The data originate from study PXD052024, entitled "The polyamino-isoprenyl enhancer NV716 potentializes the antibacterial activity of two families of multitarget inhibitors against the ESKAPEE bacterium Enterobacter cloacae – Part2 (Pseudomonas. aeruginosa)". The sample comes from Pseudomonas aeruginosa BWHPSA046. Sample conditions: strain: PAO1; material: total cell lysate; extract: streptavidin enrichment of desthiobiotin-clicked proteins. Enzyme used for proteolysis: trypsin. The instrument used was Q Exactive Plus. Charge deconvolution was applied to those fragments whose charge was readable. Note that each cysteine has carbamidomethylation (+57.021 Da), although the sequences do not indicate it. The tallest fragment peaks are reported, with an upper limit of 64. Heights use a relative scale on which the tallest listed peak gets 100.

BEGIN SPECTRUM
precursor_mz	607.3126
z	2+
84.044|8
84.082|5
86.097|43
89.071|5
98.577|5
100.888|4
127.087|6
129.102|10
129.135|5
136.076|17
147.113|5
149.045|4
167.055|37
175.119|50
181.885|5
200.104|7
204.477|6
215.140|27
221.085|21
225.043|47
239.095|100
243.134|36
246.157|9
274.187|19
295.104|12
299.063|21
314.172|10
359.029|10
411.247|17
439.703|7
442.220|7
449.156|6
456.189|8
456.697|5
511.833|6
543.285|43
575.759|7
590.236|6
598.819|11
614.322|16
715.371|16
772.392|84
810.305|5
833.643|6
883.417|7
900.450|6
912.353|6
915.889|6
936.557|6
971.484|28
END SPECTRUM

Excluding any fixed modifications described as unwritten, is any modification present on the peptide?
No modifications to list.

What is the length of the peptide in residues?
Residues: 12.

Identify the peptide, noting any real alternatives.
LEAQGTAPAEAR, 0.99

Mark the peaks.
y8	772.392
y1	175.119
imm(L/I)	86.097
y5	543.285
b2	243.134
y10	971.484
a2	215.140
y6	614.322
y7	715.371
b3	314.172
y2	246.157
imm(E-H2O)	84.044
int. AQ	200.104
y9-NH3	883.417
y9-NH3++	442.220
y9	900.450